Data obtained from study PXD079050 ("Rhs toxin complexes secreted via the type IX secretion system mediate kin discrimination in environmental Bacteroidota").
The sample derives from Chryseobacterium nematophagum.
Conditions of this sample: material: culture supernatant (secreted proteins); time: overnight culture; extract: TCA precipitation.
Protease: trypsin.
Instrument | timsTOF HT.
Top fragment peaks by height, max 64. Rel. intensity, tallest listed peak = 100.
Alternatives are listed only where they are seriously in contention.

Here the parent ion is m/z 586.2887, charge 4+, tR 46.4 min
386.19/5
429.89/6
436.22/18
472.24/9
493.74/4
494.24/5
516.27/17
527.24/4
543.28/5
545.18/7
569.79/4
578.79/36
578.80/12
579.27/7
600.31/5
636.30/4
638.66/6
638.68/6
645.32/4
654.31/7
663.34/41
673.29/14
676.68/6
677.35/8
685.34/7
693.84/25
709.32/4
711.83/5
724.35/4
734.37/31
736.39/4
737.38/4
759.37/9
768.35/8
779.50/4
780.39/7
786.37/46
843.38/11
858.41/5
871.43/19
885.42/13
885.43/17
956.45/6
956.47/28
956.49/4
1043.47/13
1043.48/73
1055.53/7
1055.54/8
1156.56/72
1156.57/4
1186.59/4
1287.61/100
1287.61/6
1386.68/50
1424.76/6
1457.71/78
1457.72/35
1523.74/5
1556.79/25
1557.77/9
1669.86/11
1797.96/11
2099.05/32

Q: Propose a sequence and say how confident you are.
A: GGEADDKIVAVMIGDHAFGHFR - 0.99

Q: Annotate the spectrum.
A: y11 1287.61 | y13 1457.71 | y9 1043.48 | y10 1156.56 | y12 1386.68 | b8 786.37 | y5 663.34 | y10^2 578.79 | y19 2099.05 | y6 734.37 | b10 956.47 | y14 1556.79 | y12^2 693.84 | y7 871.43 | y7^2 436.22 | b9 885.43 | y4 516.27 | b7 673.29 | y16 1797.96 | y15 1669.86 | int DDKI 472.24 | b8-H2O 768.35 | b11 1055.54 | b6 545.18 | y18^3 676.68 | y8^2 13C 494.24 | y10^3 386.19 | y8^2 493.74 | b12 1186.59 | y10-H2O^2 569.79

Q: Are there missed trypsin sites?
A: No cut occurred after K7, so the count is 1.